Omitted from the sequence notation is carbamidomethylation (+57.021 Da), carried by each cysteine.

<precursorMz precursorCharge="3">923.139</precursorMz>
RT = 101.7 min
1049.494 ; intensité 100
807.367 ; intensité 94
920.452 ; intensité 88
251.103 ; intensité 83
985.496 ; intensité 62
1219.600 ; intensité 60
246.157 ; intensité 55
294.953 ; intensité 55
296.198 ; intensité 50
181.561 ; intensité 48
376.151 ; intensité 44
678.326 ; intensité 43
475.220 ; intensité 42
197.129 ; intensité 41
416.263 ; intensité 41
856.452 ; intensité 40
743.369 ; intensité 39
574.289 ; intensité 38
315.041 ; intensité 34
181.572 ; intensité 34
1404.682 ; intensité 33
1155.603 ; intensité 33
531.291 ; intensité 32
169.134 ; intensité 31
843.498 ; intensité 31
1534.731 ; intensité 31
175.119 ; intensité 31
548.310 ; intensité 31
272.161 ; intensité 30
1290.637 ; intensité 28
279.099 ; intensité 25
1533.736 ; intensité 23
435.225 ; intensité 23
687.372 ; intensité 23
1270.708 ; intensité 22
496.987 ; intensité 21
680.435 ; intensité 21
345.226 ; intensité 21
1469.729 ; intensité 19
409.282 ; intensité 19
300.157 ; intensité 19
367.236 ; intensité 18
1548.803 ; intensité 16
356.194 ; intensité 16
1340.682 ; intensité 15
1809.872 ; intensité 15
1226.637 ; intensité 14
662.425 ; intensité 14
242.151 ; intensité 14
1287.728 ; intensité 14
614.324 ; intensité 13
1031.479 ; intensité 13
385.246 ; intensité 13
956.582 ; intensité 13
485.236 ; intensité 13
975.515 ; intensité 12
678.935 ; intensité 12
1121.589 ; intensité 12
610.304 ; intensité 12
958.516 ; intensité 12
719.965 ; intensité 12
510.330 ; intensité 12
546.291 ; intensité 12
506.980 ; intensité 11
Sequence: DYPVVITK[+42.0106]YIENAK[+42.0106]EIEM[+15.9949]DAVAR
Confidence: 0.90
Elemental formula: C123H195N29O41S | Calculated monoisotopic mass: 2766.3786 Da | Matched intensity: 82% | Bonds covered: 20 of 22 | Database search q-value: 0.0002
Fragment ions: 175.119 = y1; 246.157 = y2; 345.226 = y3; 416.263 = y4; 531.291 = y5; 678.326 = y6; 807.367 = y7; 920.452 = y8; 1049.494 = y9; 1219.600 = y10; 610.304 = y10²⁺; 1290.637 = y11; 1404.682 = y12; 1533.736 = y13; 1809.872 = y15; 279.099 = b2; 376.151 = b3; 475.220 = b4; 574.289 = b5; 687.372 = b6; 1121.589 = b9; 1548.803 = b13; 614.324 = y6-CH4SO; 743.369 = y7-CH4SO; 856.452 = y8-CH4SO; 985.496 = y9-CH4SO; 1031.479 = y9-H2O; 1155.603 = y10-CH4SO; 1226.637 = y11-CH4SO; 1340.682 = y12-CH4SO; 1469.729 = y13-CH4SO; 251.103 = a2; 546.291 = a5; 169.134 = internal PV-CO; 197.129 = internal PV; 242.151 = internal AK[+42.0106]; 272.161 = internal TK[+42.0106]; 296.198 = internal PVV; 300.157 = internal K[+42.0106]E; 356.194 = internal NAK[+42.0106]; 367.236 = internal ITK[+42.0106]-H2O; 385.246 = internal ITK[+42.0106]; 409.282 = internal PVVI; 435.225 = internal TK[+42.0106]Y; 485.236 = internal ENAK[+42.0106]; 510.330 = internal PVVIT; 548.310 = internal ITK[+42.0106]Y; 680.435 = internal PVVITK[+42.0106]; 1534.731 = y13 13C

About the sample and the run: The sample was obtained from Saccharomyces cerevisiae. Sample details: material: cells; medium: medium lacking leucine and uracil. The peptides come from proteins digested with trypsin. Acquired on Orbitrap Eclipse with HCD.